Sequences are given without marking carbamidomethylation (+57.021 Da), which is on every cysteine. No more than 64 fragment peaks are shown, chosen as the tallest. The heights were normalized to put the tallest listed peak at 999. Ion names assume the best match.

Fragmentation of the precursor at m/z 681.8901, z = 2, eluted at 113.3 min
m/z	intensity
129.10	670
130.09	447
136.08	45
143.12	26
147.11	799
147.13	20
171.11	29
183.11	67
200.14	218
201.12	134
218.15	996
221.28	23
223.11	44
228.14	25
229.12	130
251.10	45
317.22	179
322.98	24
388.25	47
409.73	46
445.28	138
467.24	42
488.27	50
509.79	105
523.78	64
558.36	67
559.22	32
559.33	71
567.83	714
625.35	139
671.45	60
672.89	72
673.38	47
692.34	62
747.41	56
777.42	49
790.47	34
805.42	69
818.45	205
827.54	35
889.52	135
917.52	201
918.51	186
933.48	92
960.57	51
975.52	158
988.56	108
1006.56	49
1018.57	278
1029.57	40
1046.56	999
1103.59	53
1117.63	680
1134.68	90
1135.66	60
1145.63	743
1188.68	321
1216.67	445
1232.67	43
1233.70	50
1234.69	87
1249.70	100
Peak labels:
y1: 147.11
y2: 218.15
y3: 317.22
y4: 388.25
y5: 445.28
y6: 558.36
y7: 671.45
y8: 827.54
y11 2+: 567.83
y12: 1249.70
y12 2+: 625.35
b2: 229.12
b6: 692.34
b7: 805.42
b8: 918.51
b9: 975.52
b9 2+: 488.27
b10: 1046.56
b10 2+: 523.78
b11: 1145.63
b12: 1216.67
y1-H2O: 129.10
y1-NH3: 130.09
y2-H2O: 200.14
y11-NH3: 1117.63
y11-NH3 2+: 559.33
y12-NH3: 1232.67
a2: 201.12
a7: 777.42
a10: 1018.57
a12: 1188.68
parent-H2O 2+: 672.89
parent-NH3 2+: 673.38
internal LG-CO: 143.12
internal LG: 171.11
imm Y: 136.08
Putative peptide: LDSGYRILGAVAK, 0.99
PTMs: none | Monoisotopic mass: 1361.7667 Da | Precursor mass error: -0.8 ppm | Matched intensity: 84% | Bonds covered: 10 of 12 | Organism: Homo sapiens | Neutral mass: 1361.766 Da | Termini: one end was not made by the enzyme | Order not shown by the fragments: S3-Y5

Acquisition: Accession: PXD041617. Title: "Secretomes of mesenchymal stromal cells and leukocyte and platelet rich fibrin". Organism: Homo sapiens. The study compares the secreted proteome of human bone marrow mesenchymal stromal cells with that of leukocyte- and platelet-rich fibrin, an established growth-factor therapy, in the context of wound healing and regeneration. Conditioned media from three donors per group were analysed by label-free quantitative proteomics, with an additional pooled sample per group. Conditions of this sample: material: L-PRF conditioned medium; extract: conditioned medium, 3 kDa ultrafiltration. The digest was prepared with trypsin. MS instrument: LTQ Orbitrap Elite | fragmentation: HCD.